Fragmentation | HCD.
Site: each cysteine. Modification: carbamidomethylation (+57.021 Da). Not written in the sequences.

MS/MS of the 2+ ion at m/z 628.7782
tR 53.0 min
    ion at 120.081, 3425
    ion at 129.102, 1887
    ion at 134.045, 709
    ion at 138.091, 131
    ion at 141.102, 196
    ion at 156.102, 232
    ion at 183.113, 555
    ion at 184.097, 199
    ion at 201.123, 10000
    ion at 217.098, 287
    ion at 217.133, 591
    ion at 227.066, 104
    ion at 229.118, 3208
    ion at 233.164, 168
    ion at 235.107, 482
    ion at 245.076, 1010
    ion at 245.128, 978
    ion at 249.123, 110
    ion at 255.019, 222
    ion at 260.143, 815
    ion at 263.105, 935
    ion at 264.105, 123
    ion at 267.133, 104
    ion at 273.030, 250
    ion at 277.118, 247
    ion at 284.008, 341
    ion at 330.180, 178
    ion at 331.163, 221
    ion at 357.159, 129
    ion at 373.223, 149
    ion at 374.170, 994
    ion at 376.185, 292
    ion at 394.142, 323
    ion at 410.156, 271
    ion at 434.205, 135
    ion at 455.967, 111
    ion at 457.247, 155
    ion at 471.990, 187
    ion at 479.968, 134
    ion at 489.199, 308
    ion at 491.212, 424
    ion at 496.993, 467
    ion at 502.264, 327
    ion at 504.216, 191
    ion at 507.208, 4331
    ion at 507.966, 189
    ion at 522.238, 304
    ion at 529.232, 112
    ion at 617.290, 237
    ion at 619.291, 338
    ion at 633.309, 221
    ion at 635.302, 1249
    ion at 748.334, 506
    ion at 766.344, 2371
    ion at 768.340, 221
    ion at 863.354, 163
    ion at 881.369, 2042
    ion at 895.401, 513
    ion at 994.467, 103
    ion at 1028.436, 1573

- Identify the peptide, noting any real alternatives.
  DLFDMKPFED, 99%

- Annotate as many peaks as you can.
    134.045 y1
  410.156 y3
  507.208 y4
  635.302 y5
  766.344 y6
  881.369 y7
  1028.436 y8
  229.118 b2
  376.185 b3
  491.212 b4
  994.467 b8
  245.076 y2-H2O
  489.199 y4-H2O
  617.290 y5-H2O
  748.334 y6-H2O
  863.354 y7-H2O
  201.123 a2
  217.133 int PF-CO
  245.128 int PF
  249.123 int FE-CO
  260.143 int MK
  277.118 int FE
  373.223 int KPF
  374.170 int PFE
  394.142 int FDM
  502.264 int KPFE
  522.238 int FDMK
  120.081 Imm-F